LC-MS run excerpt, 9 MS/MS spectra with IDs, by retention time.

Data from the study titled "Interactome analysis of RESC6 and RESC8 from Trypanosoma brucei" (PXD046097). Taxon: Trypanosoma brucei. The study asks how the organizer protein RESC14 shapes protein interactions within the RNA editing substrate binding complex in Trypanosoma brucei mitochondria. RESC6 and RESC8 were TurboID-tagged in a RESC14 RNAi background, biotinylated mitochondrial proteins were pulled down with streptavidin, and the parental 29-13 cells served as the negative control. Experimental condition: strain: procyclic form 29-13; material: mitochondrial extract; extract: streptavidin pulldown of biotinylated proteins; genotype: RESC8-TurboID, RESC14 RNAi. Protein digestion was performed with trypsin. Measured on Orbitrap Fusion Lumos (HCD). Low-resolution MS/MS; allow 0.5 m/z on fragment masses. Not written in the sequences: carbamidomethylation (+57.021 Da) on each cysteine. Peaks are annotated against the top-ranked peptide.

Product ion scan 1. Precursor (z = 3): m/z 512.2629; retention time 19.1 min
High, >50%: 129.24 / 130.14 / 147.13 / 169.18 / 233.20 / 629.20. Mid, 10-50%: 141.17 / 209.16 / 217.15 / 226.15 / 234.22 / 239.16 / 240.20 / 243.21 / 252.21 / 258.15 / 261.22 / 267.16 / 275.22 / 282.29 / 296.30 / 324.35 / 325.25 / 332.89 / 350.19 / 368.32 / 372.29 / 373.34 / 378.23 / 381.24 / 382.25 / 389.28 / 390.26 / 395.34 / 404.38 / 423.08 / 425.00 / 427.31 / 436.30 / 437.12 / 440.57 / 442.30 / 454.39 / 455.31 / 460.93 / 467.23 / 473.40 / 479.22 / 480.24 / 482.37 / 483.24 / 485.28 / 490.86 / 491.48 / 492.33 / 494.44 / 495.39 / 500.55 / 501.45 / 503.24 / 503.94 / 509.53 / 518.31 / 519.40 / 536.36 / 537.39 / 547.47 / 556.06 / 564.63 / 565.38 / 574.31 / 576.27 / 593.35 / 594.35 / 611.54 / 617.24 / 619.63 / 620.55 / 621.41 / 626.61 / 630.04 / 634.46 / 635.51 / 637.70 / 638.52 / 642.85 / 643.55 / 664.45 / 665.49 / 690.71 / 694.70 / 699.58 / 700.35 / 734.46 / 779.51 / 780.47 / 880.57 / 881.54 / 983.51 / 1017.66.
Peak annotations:
m/z 147.13: y1+
m/z 275.22: y2+
m/z 389.28: y3+
m/z 536.36: y4+
m/z 664.45: y5+
m/z 779.51: y6+
m/z 880.57: y7+
m/z 1017.66: y8+
m/z 509.53: y8++
m/z 261.22: b2+
m/z 518.31: b4+
m/z 436.30: b7++
m/z 491.48: b8-H2O++
m/z 233.20: a2+
m/z 372.29: y3-NH3+ or b3-NH3+
m/z 500.55: b8++ or y8-H2O++
m/z 694.70: y11++ or b11++
m/z 537.39: y4+ iso1
m/z 665.49: y5+ iso1
m/z 780.47: y6+ iso1
m/z 881.54: y7+ iso1
ID: M(+15.99)IQEHTDKFNKK
Est. probability: 99%
Mods: oxidation on M1
Formula: C66H107N19O21S
From protein: Kinetoplastid membrane protein 11 (KMP-11/1, P69300)
Protein positions: 54-65
Observed mass: 1533.767 Da
Order not fixed by the main ion series: M1-I2, Q3-E4

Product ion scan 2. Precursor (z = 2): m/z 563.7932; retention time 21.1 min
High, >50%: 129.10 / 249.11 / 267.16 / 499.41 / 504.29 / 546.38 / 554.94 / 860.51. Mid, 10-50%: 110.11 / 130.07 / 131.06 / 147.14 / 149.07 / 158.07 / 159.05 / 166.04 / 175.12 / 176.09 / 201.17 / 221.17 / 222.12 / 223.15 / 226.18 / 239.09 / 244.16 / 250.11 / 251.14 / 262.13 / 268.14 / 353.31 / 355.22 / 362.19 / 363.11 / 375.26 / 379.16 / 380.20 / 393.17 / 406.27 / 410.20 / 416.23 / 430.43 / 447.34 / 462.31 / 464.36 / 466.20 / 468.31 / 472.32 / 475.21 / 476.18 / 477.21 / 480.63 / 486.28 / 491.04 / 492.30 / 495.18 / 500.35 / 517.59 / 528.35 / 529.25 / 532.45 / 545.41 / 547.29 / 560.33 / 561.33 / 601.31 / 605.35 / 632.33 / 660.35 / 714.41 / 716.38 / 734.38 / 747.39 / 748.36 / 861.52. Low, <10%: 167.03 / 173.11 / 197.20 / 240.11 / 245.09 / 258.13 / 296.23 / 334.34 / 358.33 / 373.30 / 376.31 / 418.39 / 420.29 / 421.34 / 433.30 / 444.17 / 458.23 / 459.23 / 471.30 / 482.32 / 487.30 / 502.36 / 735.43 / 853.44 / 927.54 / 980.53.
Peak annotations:
m/z 147.14: y1+
m/z 262.13: y2+
m/z 375.26: y3+
m/z 504.29: y4+
m/z 632.33: y5+
m/z 747.39: y6+
m/z 860.51: y7+
m/z 499.41: y8++
m/z 267.16: b2+
m/z 380.20: b3+
m/z 495.18: b4+
m/z 980.53: b8+
m/z 129.10: y1-H2O+
m/z 249.11: b2-H2O+
m/z 362.19: b3-H2O+
m/z 477.21: b4-H2O+
m/z 605.35: b5-H2O+
m/z 734.38: b6-H2O+
m/z 239.09: a2+
m/z 554.94: precursor-H2O++
m/z 110.11: H immonium
m/z 376.31: y3+ iso1
m/z 735.43: b6-H2O+ iso1
m/z 748.36: y6+ iso1
m/z 861.52: y7+ iso1
ID: EHIDKELDK
Est. probability: 99%
Mods: none
Formula: C48H79N13O18
From protein: Uncharacterized protein (Tb09.211.3000, Q38DK6)
Protein positions: 158-166
Observed mass: 1125.572 Da
Order not fixed by the main ion series: none

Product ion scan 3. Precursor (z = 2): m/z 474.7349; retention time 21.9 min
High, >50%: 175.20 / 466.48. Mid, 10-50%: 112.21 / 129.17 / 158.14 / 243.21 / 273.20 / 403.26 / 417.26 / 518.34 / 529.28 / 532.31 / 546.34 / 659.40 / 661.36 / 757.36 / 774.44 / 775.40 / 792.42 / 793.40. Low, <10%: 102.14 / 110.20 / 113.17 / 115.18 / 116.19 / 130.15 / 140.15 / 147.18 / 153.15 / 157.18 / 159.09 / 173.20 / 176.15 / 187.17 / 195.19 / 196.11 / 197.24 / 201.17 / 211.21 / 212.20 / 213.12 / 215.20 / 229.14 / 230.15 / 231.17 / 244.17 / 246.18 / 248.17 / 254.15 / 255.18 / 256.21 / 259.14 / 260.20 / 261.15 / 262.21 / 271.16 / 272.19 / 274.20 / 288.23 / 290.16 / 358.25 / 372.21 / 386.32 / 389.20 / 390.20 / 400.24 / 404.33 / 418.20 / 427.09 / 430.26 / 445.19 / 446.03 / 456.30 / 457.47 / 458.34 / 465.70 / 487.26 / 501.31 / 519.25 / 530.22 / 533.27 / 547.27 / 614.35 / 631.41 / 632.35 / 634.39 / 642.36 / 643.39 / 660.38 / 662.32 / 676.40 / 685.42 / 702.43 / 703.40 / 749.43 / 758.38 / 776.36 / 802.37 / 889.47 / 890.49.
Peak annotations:
m/z 175.20: y1+
m/z 290.16: y2+
m/z 403.26: y3+
m/z 532.31: y4+
m/z 661.36: y5+
m/z 792.42: y6+
m/z 288.23: b2+
m/z 417.26: b3+
m/z 546.34: b4+
m/z 659.40: b5+
m/z 774.44: b6+
m/z 157.18: y1-H2O+
m/z 158.14: y1-NH3+
m/z 273.20: y2-NH3+
m/z 271.16: b2-NH3+
m/z 400.24: b3-NH3+
m/z 529.28: b4-NH3+
m/z 642.36: b5-NH3+
m/z 757.36: b6-NH3+
m/z 129.17: a1+
m/z 389.20: a3+
m/z 518.34: a4+
m/z 631.41: a5+
m/z 404.33: y3+ iso1
m/z 418.20: b3+ iso1
m/z 530.22: b4-NH3+ iso1
m/z 533.27: y4+ iso1
m/z 547.27: b4+ iso1
m/z 660.38: b5+ iso1
m/z 662.32: y5+ iso1
m/z 758.38: b6-NH3+ iso1
m/z 793.40: y6+ iso1
ID: RMEEIDR
Est. probability: 90%
Mods: none
Formula: C37H65N13O14S
Observed mass: 947.455 Da
Order not fixed by the main ion series: none

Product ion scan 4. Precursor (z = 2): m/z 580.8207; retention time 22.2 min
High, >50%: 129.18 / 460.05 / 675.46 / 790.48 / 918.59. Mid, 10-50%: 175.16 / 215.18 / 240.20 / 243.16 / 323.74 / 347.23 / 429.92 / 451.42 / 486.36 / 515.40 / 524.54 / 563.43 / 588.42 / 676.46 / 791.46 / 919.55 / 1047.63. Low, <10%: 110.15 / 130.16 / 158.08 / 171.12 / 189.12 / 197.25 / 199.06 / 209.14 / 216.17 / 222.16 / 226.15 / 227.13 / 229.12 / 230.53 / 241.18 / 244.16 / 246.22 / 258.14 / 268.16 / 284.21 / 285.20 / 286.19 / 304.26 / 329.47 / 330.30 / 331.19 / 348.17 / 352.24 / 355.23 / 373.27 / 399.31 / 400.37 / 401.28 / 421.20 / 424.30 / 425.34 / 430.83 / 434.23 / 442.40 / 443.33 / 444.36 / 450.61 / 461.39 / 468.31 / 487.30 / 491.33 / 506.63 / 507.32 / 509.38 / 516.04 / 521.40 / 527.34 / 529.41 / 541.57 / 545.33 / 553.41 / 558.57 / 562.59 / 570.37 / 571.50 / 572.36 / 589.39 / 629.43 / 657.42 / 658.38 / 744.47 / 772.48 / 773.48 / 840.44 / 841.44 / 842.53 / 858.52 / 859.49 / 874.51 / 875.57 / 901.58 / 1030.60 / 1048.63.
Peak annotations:
m/z 175.16: y1+
m/z 246.22: y2+
m/z 347.23: y3+
m/z 588.42: y5+
m/z 675.46: y6+
m/z 790.48: y7+
m/z 918.59: y8+
m/z 460.05: y8++
m/z 1047.63: y9+
m/z 524.54: y9++
m/z 243.16: b2+
m/z 486.36: b4+
m/z 570.37: y5-H2O+
m/z 657.42: y6-H2O+
m/z 658.38: y6-NH3+
m/z 772.48: y7-H2O+
m/z 773.48: y7-NH3+
m/z 901.58: y8-NH3+
m/z 1030.60: y9-NH3+
m/z 515.40: y9-H2O++
m/z 468.31: b4-H2O+
m/z 215.18: a2+
m/z 487.30: b4+ iso1
m/z 589.39: y5+ iso1
m/z 676.46: y6+ iso1
m/z 791.46: y7+ iso1
m/z 919.55: y8+ iso1
m/z 1048.63: y9+ iso1
ID: LEKDSQLTAR
Est. probability: 99%
Mods: none
Formula: C48H85N15O18
From protein: Phosphoenolpyruvate carboxykinase (ATP), glycosomal (P13735)
Protein positions: 21-30
Observed mass: 1159.627 Da
Order not fixed by the main ion series: Q6-L7

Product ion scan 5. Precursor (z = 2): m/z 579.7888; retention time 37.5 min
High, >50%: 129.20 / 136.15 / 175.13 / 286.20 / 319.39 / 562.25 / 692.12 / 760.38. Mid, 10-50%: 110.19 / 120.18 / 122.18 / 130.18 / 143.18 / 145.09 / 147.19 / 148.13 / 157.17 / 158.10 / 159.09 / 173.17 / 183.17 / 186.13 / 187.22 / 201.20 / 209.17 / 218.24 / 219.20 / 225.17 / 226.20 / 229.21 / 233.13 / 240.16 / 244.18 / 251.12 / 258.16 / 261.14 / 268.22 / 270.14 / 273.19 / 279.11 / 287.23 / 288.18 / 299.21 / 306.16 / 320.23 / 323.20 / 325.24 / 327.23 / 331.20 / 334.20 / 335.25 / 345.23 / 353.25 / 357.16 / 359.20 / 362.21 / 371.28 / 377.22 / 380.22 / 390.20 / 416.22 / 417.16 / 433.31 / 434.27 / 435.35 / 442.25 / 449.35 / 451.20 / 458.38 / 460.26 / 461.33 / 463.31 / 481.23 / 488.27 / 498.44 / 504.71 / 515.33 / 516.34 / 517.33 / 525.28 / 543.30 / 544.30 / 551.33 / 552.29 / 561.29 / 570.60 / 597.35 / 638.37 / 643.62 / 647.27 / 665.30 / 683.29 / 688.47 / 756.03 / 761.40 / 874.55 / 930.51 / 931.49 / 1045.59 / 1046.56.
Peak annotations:
m/z 147.19: y1+
m/z 218.24: y2+
m/z 319.39: y3+
m/z 434.27: y4+
m/z 597.35: y5+
m/z 299.21: y5++
m/z 760.38: y6+
m/z 930.51: y8+
m/z 1045.59: y9+
m/z 229.21: b2+
m/z 286.20: b3+
m/z 562.25: b5+
m/z 129.20: y1-H2O+
m/z 416.22: y4-H2O+
m/z 268.22: b3-H2O+
m/z 201.20: a2+
m/z 258.16: a3+
m/z 371.28: a4+
m/z 136.15: Y immonium
m/z 435.35: y4+ iso1
m/z 761.40: y6+ iso1
m/z 931.49: y8+ iso1
m/z 1046.56: y9+ iso1
ID: IDGIYYDTAK
Est. probability: 99%
Mods: none
Formula: C53H79N11O18
From protein: Delta-6 fatty acid desaturase, putative (Tb10.6k15.3610, Q38AQ3)
Protein positions: 19-28
Observed mass: 1157.563 Da
Order not fixed by the main ion series: none

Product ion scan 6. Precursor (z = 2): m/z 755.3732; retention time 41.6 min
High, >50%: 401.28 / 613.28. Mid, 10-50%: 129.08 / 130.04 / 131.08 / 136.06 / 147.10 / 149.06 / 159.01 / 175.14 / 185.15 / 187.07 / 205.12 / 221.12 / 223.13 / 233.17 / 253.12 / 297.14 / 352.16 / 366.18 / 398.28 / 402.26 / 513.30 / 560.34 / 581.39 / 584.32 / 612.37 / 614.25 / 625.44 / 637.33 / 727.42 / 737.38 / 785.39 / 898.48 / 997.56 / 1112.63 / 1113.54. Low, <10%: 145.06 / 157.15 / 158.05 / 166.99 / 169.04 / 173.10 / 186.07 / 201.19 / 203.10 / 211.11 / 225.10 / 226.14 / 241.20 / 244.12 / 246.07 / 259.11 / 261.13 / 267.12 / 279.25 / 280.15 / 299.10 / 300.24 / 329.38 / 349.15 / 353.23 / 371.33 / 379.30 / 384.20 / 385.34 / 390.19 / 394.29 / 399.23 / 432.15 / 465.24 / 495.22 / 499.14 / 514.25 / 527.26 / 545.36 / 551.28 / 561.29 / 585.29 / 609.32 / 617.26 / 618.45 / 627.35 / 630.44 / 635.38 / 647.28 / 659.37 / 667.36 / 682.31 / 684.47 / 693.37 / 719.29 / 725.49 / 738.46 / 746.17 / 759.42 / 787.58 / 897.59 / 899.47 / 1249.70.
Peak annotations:
m/z 175.14: y1+
m/z 401.28: y3+
m/z 613.28: y5+
m/z 785.39: y7+
m/z 898.48: y8+
m/z 997.56: y9+
m/z 1112.63: y10+
m/z 1249.70: y11+
m/z 625.44: y11++
m/z 261.13: b2+
m/z 398.28: b3+
m/z 513.30: b4+
m/z 612.37: b5+
m/z 725.49: b6+
m/z 897.59: b8+
m/z 157.15: y1-H2O+
m/z 495.22: b4-H2O+
m/z 233.17: a2+
m/z 584.32: a5+
m/z 384.20: y3-NH3+ or y7-H2O++
m/z 399.23: b3+ iso1
m/z 402.26: y3+ iso1
m/z 514.25: b4+ iso1
m/z 614.25: y5+ iso1
m/z 899.47: y8+ iso1
m/z 1113.54: y10+ iso1
ID: FLHDVIGDPDPER
Est. probability: 99%
Mods: none
Formula: C67H100N18O22
From protein: Nucleoside-diphosphate kinase (Tb10.6k15.3460, Q38AP0)
Protein positions: 2215-2227
Observed mass: 1508.732 Da
Order not fixed by the main ion series: F1-L2, G7-D8, P9-D10, P11-E12

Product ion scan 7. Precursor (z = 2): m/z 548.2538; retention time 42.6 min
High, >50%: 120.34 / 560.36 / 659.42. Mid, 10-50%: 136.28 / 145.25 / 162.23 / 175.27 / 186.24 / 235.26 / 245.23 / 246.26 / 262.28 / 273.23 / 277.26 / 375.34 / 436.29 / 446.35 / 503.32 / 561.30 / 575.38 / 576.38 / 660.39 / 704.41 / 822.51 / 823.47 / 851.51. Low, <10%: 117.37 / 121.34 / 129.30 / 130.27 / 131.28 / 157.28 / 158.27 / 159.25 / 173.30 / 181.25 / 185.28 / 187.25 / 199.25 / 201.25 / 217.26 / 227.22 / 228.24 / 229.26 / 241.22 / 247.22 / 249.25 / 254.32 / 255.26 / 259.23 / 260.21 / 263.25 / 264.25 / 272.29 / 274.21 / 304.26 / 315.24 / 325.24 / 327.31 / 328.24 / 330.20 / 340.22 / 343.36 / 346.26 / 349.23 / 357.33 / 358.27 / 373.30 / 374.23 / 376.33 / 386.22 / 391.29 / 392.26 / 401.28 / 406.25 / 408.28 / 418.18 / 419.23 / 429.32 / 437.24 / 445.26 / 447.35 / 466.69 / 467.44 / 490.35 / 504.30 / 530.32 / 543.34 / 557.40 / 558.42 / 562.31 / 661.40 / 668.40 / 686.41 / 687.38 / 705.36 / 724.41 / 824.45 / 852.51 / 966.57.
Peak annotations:
m/z 175.27: y1+
m/z 262.28: y2+
m/z 375.34: y3+
m/z 446.35: y4+
m/z 575.38: y5+
m/z 704.41: y6+
m/z 851.51: y7+
m/z 966.57: y8+
m/z 392.26: b3+
m/z 357.33: y3-H2O+
m/z 358.27: y3-NH3+
m/z 429.32: y4-NH3+
m/z 557.40: y5-H2O+
m/z 686.41: y6-H2O+
m/z 227.22: b2-H2O+
m/z 374.23: b3-H2O+
m/z 503.32: b4-H2O+
m/z 217.26: a2+
m/z 245.23: b2+ or y2-NH3+
m/z 120.34: F immonium
m/z 376.33: y3+ iso1
m/z 447.35: y4+ iso1
m/z 504.30: b4-H2O+ iso1
m/z 576.38: y5+ iso1
m/z 705.36: y6+ iso1
m/z 852.51: y7+ iso1
ID: EDFEEALSR
Est. probability: 99%
Mods: none
Formula: C46H70N12O19
From protein: Pyruvate, phosphate dikinase (Tb11.02.4150, Q385E1)
Protein positions: 156-164
Observed mass: 1094.493 Da
Order not fixed by the main ion series: none

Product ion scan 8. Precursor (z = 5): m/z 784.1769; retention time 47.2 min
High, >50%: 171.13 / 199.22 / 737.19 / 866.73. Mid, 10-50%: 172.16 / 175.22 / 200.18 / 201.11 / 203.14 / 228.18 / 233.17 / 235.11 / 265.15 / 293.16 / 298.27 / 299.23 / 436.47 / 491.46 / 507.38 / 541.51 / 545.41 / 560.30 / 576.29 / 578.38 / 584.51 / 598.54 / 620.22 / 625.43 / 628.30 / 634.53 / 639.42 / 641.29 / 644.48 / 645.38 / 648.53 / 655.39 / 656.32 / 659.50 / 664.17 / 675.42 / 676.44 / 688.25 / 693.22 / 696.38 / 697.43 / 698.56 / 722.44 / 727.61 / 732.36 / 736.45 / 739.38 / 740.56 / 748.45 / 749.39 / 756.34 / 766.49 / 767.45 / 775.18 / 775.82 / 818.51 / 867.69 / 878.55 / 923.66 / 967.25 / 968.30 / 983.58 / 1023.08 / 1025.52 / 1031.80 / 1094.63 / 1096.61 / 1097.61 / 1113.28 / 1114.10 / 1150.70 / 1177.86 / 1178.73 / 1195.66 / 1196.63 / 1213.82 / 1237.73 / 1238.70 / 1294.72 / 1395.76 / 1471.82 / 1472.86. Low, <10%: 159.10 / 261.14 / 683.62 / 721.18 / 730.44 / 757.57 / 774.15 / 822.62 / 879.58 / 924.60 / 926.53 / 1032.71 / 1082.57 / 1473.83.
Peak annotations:
m/z 436.47: y4+
m/z 507.38: y5+
m/z 644.48: y6+
m/z 878.55: y8+
m/z 1150.70: y11+
m/z 1237.73: y12+
m/z 1471.82: y14+
m/z 736.45: y14++
m/z 866.73: y16++
m/z 967.25: y18++
m/z 1031.80: y19++
m/z 1113.28: y20++
m/z 199.22: b2+
m/z 298.27: b3+
m/z 639.42: b7+
m/z 697.43: b13++
m/z 171.13: a2+
m/z 879.58: y8+ iso1
m/z 1238.70: y12+ iso1
m/z 1472.86: y14+ iso1
ID: VVVAGVNMEHDELVAEYESNPYPHSSNAPHHAAFAK
Est. probability: 99%
Mods: none
Formula: C173H254N48O55S
From protein: Mitochondrial processing peptidase alpha subunit, putative (Tb11.02.1480, Q386B6)
Protein positions: 257-292
Observed mass: 3915.848 Da
Order not fixed by the main ion series: A4-N7, M8-L13, V14-E16, S19-N20, P21-Y22, P23-H24, S26-A28, P29-H30, A33-K36

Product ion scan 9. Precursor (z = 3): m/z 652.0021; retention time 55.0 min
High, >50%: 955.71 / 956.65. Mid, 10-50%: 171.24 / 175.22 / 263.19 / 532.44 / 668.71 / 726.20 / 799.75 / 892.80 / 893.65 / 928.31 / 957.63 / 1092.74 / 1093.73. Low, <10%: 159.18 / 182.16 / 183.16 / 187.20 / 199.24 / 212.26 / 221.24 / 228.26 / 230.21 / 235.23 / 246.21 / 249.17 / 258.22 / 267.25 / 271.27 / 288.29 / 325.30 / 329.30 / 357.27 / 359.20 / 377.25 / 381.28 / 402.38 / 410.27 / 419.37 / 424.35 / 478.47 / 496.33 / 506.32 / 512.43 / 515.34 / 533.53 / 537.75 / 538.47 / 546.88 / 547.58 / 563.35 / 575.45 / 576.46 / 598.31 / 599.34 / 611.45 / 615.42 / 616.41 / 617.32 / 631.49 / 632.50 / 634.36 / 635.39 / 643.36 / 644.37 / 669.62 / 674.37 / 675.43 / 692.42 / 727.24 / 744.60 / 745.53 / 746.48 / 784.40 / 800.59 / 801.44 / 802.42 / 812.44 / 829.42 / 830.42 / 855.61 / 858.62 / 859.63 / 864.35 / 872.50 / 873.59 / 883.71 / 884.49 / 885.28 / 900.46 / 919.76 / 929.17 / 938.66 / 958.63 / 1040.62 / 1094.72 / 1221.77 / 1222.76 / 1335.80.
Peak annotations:
m/z 175.22: y1+
m/z 288.29: y2+
m/z 419.37: y3+
m/z 532.44: y4+
m/z 631.49: y5+
m/z 744.60: y6+
m/z 858.62: y7+
m/z 955.71: y8+
m/z 1092.74: y9+
m/z 546.88: y9++
m/z 1221.77: y10+
m/z 611.45: y10++
m/z 1335.80: y11+
m/z 668.71: y11++
m/z 726.20: y12++
m/z 799.75: y13++
m/z 892.80: y15++
m/z 928.31: y16++
m/z 171.24: b2+
m/z 228.26: b3+
m/z 357.27: b4+
m/z 271.27: y2-NH3+
m/z 533.53: y4+ iso1
m/z 632.50: y5+ iso1
m/z 859.63: y7+ iso1
m/z 956.65: y8+ iso1
m/z 1093.73: y9+ iso1
m/z 1222.76: y10+ iso1
ID: VAGEFDNEHPNLVLMIR
Est. probability: 99%
Mods: none
Formula: C86H136N24O26S
From protein: Cytoskeleton-associated protein CAP5.5, putative (Tb04.1D20.740, Q57XZ9)
Protein positions: 528-544
Observed mass: 1952.984 Da
Order not fixed by the main ion series: none